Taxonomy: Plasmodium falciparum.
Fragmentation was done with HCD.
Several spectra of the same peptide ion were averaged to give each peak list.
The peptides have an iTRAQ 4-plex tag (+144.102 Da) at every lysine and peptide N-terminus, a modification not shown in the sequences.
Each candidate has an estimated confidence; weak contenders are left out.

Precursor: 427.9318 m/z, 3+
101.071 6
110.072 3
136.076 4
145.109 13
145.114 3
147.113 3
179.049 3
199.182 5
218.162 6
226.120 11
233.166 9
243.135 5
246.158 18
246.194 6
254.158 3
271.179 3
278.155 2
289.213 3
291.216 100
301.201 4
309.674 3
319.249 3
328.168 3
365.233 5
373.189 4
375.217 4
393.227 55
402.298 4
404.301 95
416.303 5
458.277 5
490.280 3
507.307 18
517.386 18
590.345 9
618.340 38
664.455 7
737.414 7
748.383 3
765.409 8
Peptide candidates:
#1 TFPQFIIK	99%
Modified residues: only the fixed ones
Elemental formula: C58[13C]6H100N12[15N]2O13
Calculated monoisotopic mass: 1280.7736 Da
Share of listed intensity explained: 81%
Ion assignments:
101.071  immonium Q
145.109  tag ion
218.162  a1
226.120  internal-PQ
246.158  b1
291.216  y1
365.233  a2
373.189  internal-FPQ
375.217  b2-18
393.227  b2
404.301  y2
490.280  b3
517.386  y3
590.345  a4
618.340  b4
664.455  y4
737.414  a5
748.383  b5-17
765.409  b5